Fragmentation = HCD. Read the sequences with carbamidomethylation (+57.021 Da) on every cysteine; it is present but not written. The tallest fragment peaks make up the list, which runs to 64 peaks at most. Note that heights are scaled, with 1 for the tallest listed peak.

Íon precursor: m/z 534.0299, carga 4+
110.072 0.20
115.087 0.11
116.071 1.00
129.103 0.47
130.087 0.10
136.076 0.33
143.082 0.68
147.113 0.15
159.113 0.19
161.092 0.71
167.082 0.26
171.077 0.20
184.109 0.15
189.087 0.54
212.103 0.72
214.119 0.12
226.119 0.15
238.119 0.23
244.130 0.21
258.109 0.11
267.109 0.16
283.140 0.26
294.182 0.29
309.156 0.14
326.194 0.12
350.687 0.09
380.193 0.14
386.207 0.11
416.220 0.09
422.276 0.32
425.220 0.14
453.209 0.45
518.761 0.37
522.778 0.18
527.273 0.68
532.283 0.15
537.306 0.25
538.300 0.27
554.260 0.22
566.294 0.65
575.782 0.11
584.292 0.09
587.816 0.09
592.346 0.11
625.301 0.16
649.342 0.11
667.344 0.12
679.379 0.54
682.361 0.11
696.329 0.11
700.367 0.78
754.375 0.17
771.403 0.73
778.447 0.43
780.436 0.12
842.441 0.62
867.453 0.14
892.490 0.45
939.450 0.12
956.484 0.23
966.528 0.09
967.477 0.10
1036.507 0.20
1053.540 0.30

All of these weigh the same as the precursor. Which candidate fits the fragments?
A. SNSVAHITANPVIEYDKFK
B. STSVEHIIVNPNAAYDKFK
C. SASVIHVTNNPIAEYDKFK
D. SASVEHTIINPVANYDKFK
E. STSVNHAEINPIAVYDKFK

Chosen: B (STSVEHIIVNPNAAYDKFK). Compare the matched b and y ions: 7 for A, 17 for B, 6 for C, 6 for D and 9 for E.

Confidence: secure, 99%
Assignments:
ion	m/z
y5	700.367
y6	771.403
int NP	212.103
a2	161.092
int AA	143.082
y9^2	527.273
y7	842.441
b2	189.087
y1-H2O	129.103
int SVEH	453.209
y9-NH3^2	518.761
imm Y	136.076
y3	422.276
y9	1053.540
y2	294.182
int PNA	283.140
y4	537.306
y8	956.484
int YDKF	554.260
int DK	244.130
imm H	110.072
b2-H2O	171.077
y9-NH3	1036.507
b7	754.375
int EH	267.109
y1	147.113
int NP-CO	184.109
b8	867.453
int EHI	380.193
y8-NH3	939.450
int VN	214.119
y6^2	386.207
y5-H2O	682.361
b3-H2O	258.109
int AA-CO	115.087
y10-NH3^2	575.782
y1-NH3	130.087
y10^2	584.292
y5^2	350.687
b9	966.528